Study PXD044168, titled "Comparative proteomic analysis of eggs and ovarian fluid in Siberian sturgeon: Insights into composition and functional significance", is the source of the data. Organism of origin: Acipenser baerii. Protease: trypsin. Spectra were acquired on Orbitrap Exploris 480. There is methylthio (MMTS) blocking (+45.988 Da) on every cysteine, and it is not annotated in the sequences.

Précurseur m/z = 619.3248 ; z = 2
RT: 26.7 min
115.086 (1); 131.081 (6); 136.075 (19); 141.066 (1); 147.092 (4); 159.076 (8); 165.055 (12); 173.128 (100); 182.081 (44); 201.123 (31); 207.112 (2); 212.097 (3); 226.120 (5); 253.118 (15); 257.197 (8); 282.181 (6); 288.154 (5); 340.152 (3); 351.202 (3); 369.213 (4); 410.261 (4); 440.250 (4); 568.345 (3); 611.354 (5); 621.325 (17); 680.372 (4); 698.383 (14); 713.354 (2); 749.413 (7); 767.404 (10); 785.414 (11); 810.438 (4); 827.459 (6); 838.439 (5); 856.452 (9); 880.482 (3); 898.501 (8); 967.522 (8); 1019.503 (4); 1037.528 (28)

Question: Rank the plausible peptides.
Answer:
#1 SLSSNKPLASAY [99%]

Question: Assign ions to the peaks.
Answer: 131.081 = AS-CO internal, 136.075 = immonium Y, 141.066 = AS-H2O internal, 159.076 = AS internal, 173.128 = a2, 182.081 = y1, 201.123 = b2, 253.118 = y2, 282.181 = PLA internal, 288.154 = b3, 340.152 = y3, 369.213 = PLAS internal, 440.250 = PLASA internal, 621.325 = y6, 749.413 = y7, 810.438 = b8-NH3, 827.459 = b8, 880.482 = b9-H2O, 898.501 = b9, 967.522 = b10-H2O, 1037.528 = y10

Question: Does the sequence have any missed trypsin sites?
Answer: Missed cleavages: none.